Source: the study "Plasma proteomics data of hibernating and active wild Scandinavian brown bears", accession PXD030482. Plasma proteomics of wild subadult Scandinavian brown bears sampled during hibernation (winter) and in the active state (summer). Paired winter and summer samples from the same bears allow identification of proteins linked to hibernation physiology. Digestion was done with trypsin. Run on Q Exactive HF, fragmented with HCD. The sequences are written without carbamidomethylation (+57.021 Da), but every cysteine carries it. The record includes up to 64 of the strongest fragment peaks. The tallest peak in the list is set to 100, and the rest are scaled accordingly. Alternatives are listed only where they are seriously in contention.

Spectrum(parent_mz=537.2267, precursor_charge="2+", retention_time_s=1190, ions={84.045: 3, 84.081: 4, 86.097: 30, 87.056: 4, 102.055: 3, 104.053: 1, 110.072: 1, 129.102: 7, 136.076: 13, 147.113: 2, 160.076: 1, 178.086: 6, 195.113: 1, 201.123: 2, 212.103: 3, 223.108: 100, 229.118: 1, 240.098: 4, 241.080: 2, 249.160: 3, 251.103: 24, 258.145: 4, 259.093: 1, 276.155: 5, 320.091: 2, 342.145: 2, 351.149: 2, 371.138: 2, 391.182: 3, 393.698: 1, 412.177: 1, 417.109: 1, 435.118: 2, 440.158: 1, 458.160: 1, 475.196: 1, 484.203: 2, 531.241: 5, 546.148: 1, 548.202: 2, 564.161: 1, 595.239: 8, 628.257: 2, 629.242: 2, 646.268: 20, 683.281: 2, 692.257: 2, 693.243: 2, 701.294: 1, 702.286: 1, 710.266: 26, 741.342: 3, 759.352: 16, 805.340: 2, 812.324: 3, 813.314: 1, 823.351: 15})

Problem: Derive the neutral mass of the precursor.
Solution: It comes to 1072.439 Da, via (m/z − 1.00728) × 2.

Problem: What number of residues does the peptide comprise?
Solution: 9 amino acid residues.

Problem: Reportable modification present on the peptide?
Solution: Yes. On the peptide: deamidation on N4 and oxidation on M6.

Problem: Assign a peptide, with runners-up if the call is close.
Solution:
* SYLN[Deamidated]GM[Oxidation]DEK [99%]

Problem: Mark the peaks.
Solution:
- 84.045: immonium E-18
- 84.081: immonium K-17
- 86.097: immonium L/I
- 102.055: immonium E
- 104.053: immonium M
- 129.102: y1-18
- 136.076: immonium Y
- 147.113: y1
- 201.123: internal LN[Deamidated]-28
- 223.108: a2
- 229.118: internal LN[Deamidated]
- 251.103: b2
- 258.145: y2-18
- 276.155: y2
- 320.091: internal N[Deamidated]GM[Oxidation]
- 391.182: y3
- 412.177: y7^2
- 435.118: internal N[Deamidated]GM[Oxidation]D
- 531.241: y5-64
- 595.239: y5
- 646.268: y6-64
- 692.257: y6-18
- 693.243: y6-17
- 710.266: y6
- 759.352: y7-64
- 805.340: y7-18
- 823.351: y7

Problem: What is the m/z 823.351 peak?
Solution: At m/z 823.351 the ion is y7, which denotes the last 7 residues (LNGMDEK), charge 1+.

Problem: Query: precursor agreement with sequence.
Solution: A theoretical m/z of 537.2264 puts the error at +0.5 ppm.

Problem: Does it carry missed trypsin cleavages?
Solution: Missed cleavages: none.

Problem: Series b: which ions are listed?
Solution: b2.